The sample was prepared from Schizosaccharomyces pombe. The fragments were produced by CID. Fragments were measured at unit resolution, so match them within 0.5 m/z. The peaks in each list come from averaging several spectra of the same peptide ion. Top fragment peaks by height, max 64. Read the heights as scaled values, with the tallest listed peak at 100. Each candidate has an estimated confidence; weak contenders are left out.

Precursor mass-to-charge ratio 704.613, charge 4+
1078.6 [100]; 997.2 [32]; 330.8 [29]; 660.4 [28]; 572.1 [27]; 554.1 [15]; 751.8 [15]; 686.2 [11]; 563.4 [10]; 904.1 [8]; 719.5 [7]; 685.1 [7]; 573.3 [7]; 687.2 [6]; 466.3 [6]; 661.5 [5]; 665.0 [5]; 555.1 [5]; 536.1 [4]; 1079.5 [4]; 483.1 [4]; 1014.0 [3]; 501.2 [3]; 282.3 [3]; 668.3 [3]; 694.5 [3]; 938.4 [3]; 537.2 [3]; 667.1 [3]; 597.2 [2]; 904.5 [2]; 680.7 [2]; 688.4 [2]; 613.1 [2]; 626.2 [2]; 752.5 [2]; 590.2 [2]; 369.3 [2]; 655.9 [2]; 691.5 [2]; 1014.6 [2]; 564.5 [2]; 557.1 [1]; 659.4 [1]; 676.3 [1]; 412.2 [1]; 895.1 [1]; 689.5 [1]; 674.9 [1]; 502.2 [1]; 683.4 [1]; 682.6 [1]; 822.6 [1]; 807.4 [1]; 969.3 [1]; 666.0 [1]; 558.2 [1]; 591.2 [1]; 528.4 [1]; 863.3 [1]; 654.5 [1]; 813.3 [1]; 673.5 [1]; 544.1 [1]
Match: VTIDGKPNVQHQQPTYWYPPPPPR [0.90]
Molecular formula: C131H191N35O35; Theoretical neutral mass: 2814.4242 Da; Share of listed intensity explained: 61%; Organism: Schizosaccharomyces pombe; Residues whose order the peaks leave open: V1-Q13, P14-Y16, P21-R24
Fragment matches:
466.3 → y4
563.4 → y5
282.3 → y5++
660.4 → y6
330.8 → y6++
686.2 → y11++
904.1 → b16++
997.2 → b17++
1078.6 → b18++
751.8 → b19+++
694.5 → b7-NH3
564.5 → y5 13C
661.5 → y6 13C